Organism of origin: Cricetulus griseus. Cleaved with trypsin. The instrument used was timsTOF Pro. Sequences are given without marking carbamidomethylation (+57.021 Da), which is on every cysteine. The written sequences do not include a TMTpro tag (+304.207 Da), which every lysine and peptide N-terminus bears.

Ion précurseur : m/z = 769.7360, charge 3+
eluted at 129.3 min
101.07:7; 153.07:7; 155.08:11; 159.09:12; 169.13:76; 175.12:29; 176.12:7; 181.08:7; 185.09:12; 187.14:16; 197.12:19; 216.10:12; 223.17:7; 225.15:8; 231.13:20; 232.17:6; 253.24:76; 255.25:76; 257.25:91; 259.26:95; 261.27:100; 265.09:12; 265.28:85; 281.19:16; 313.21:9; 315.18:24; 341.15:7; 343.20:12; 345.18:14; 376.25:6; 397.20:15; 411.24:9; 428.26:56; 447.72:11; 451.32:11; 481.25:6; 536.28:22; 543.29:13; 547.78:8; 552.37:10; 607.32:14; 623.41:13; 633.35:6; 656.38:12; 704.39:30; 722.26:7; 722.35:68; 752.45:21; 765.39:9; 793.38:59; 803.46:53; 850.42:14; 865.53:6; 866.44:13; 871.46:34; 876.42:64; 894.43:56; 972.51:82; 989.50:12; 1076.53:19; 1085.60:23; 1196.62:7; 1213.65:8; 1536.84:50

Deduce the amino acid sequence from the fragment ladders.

The precursor's neutral mass is 2306.186 Da, given m/z 769.7360 and charge 3+.

Starting from water plus a proton (19.018), the y series reads from the C-terminus:
y1 175.12: +156.10 = R
y 428.26: +253.14 = a gap, perhaps P + R
y 543.29: +115.03 = D
y 656.38: +113.09 = L/I
y 871.46: +215.08 = a gap, perhaps N + T, or Q + S
y 972.51: +101.05 = T
y 1085.60: +113.09 = L/I
y 1213.65: +128.05 = Q
Gap from the last y ion to MH+: 1093.54 = a gap, left open

b series (read from the N-terminus; start 1.007, a proton):
b1 376.25: +375.24 = A with the terminal +304.21
b2 536.28: +160.03 = C(+57.02)
b3 607.32: +71.04 = A
b4 722.35: +115.03 = D
b5 793.38: +71.03 = A
b6 894.43: +101.05 = T

From b 894.43, y 1213.65 and the neutral mass: 200.12 = a gap, perhaps L/I + S, or T + V

These singly charged ions give only part of the sequence: ACADAT[200.12]QLT[215.08]LD[253.14]R. Read L as L or I.

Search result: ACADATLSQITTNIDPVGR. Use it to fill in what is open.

200.12: LS, 200.116 by calculation
215.08: TN, 215.091 by calculation
253.14: PVG, 253.143 by calculation
Whole peptide: calculated 2306.186 Da, measured 2306.186.

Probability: 0.99
Marked peaks: [(175.12, "y1"), (428.26, "y4"), (543.29, "y5"), (656.38, "y6"), (871.46, "y8"), (972.51, "y9"), (1085.60, "y10"), (1213.65, "y11"), (376.25, "b1"), (536.28, "b2"), (607.32, "b3"), (722.35, "b4"), (793.38, "b5"), (894.43, "b6"), (411.24, "y4-NH3"), (1196.62, "y11-NH3"), (876.42, "b6-H2O"), (989.50, "b7-H2O"), (1076.53, "b8-H2O"), (765.39, "a5"), (343.20, "QIT internal"), (101.07, "imm Q")]
Likely interfering peptide: EAQAVPATLQELEATK (3+), giving y1 451.32, y2 552.37, y3 623.41, b3 633.35, y4 752.45, b5 803.46, y5 865.53